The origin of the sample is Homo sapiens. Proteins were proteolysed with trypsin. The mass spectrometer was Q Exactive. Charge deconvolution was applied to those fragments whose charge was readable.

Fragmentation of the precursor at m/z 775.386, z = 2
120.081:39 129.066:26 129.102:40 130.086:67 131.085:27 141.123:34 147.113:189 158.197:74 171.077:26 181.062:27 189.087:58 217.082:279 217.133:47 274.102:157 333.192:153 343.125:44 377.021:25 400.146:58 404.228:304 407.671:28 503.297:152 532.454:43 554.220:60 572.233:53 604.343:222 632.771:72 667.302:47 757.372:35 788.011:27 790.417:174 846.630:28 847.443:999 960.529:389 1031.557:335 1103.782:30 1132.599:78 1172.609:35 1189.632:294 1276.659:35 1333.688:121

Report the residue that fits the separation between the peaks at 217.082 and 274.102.
Spacing 57.020 -> glycine (G), residue mass 57.021.

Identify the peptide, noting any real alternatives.
TDGSGTALGWTVAWK 99%

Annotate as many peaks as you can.
y1-H2O = 129.10; y1-NH3 = 130.09; y1 = 147.11; a2 = 189.09; b2 = 217.08; b3 = 274.10; y2 = 333.19; b4-H2O = 343.13; b5-H2O = 400.15; y3 = 404.23; y4 = 503.30; b7-H2O = 572.23; y5 = 604.34; y6 = 790.42; y7 = 847.44; y8 = 960.53; y9 = 1031.56; y10 = 1132.60; y11-NH3 = 1172.61; y11 = 1189.63; y12 = 1276.66; y13 = 1333.69

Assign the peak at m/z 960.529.
m/z 960.529 is y8: the last 8 residues (LGWTVAWK), charge 1+.

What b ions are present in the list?
b2 and b3.

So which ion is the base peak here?
The annotation at m/z 847.443 is y7, which stands for the last 7 residues (GWTVAWK), charge 1+.